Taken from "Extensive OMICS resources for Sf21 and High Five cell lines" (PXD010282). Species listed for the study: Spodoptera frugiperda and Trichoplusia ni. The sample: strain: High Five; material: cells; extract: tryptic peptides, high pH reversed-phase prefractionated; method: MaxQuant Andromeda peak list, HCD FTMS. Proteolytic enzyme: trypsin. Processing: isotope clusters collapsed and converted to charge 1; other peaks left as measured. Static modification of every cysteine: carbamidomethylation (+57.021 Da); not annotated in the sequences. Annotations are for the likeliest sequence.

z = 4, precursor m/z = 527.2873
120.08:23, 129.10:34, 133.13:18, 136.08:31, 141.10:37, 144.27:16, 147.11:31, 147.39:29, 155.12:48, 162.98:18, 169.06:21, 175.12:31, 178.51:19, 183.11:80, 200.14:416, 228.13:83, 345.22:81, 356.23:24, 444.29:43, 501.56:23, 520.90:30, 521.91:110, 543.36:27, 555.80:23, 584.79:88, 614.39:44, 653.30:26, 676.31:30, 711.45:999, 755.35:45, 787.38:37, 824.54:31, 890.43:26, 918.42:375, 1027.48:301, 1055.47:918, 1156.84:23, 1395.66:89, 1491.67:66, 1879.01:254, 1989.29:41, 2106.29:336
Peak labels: 175.12 is y1 +R | 345.22 is y3 +LG | 444.29 is y4 +V | 543.36 is y5 +V | 614.39 is y6 +A | 711.45 is y7 +P | 356.23 is y7^2 | 824.54 is y8 +I | 1879.01 is y17 | 228.13 is b2 +NI | 200.14 is a2 | 136.08 is Imm-Y
Interpretation: NIPRPSYGEMHIPAVVLGR
Certainty: fairly confident
Next best: -
Molecular formula: C94H152N28O25S
Theoretical neutral mass: 2105.1204 Da
Error: -0.2 ppm
Explained intensity: 41%
Bond coverage: 8 of 18
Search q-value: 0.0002
Observed mass: 2105.120 Da
Stretches of unproven order: N1-I2, P3-H11, L17-G18